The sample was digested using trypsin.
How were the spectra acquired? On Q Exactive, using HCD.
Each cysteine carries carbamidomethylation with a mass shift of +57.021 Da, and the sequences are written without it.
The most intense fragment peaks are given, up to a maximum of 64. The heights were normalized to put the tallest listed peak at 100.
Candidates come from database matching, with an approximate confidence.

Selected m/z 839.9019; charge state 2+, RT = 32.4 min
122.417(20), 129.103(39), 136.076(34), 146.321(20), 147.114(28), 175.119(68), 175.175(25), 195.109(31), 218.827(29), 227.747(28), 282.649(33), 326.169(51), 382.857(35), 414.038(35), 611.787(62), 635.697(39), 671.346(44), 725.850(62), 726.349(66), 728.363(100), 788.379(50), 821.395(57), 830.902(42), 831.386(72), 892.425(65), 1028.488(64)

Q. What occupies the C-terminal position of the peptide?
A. R, arginine.

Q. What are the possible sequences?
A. IDVEGHHYGPSSPQR
Probability: 0.99
Close rivals: -

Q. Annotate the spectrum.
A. {"136.076": "immonium Y", "175.119": "y1", "611.787": "y11++", "671.346": "y6", "725.850": "y13++", "726.349": "y13++ 13C", "728.363": "y7", "788.379": "b7", "830.902": "precursor-H2O++", "831.386": "precursor-NH3++", "1028.488": "y9"}